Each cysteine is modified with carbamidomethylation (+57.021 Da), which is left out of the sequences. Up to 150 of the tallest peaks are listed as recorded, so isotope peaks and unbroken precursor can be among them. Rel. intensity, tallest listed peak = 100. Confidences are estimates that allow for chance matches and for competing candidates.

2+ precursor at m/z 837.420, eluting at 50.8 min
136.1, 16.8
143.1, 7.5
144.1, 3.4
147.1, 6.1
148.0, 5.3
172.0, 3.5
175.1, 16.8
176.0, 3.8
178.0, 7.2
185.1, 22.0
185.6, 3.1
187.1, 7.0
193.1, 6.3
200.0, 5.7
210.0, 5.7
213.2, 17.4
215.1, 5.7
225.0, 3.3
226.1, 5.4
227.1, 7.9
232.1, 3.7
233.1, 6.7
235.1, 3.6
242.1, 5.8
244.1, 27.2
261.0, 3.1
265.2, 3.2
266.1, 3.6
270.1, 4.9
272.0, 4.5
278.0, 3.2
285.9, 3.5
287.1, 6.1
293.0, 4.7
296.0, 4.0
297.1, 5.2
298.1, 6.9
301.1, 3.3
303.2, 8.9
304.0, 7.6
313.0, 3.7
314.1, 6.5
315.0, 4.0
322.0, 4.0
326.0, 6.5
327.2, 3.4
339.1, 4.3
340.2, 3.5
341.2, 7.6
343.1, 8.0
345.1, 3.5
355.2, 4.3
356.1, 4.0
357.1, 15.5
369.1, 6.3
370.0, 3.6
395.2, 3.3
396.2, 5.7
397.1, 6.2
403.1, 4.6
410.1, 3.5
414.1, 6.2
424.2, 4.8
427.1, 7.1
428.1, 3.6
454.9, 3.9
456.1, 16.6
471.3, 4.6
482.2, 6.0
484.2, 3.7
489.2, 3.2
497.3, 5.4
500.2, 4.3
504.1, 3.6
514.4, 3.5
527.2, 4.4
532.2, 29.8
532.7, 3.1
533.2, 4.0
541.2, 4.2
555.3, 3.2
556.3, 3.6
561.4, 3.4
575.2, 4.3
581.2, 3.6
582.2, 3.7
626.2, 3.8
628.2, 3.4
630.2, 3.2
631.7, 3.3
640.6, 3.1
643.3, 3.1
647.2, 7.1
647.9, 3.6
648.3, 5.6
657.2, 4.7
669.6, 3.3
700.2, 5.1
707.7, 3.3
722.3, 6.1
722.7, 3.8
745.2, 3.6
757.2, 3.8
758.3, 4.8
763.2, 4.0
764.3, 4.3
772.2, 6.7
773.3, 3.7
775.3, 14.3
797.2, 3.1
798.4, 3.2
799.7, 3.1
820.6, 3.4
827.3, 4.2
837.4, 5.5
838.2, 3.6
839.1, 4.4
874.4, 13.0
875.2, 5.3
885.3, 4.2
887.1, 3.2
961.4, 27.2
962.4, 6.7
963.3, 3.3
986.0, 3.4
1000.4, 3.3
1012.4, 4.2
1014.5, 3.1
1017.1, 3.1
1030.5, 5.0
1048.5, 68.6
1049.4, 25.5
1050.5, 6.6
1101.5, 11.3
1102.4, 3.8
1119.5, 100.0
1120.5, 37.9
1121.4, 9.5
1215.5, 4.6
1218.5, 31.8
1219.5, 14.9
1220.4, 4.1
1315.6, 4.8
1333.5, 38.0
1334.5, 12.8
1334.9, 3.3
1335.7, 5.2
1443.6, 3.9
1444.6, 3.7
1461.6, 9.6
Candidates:
* VLQDVASSVQDEVER - almost certain, 99%
Formula: C69H116N20O28
Monoisotopic mass: 1672.8268 Da
Matched intensity: 49%
Bonds covered: 12 of 14
Neutral mass: 1672.825 Da
Annotation: y1 (175.1) | a2 (185.1) | b2 (213.2) | y2-NH3 (287.1) | b3 (341.2) | y3 (403.1) | b4 (456.1) | a5 (527.2) | y4 (532.2) | b5 (555.3) | y5 (647.2) | y6-NH3 (758.3) | y6 (775.3) | y7 (874.4) | y7 isotope (875.2) | y8 (961.4) | y8 isotope (962.4) | y9-H2O (1030.5) | y9 (1048.5) | y9 isotope (1049.4) | y10-H2O (1101.5) | y10 (1119.5) | y10 isotope (1120.5) | y11 (1218.5) | y11 isotope (1219.5) | y12 (1333.5) | y12 isotope (1334.5) | y13 (1461.6)

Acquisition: Proteins were cut into peptides with trypsin. The technique used to fragment the peptides was HCD. MS2 resolution: low (0.5 m/z tolerance).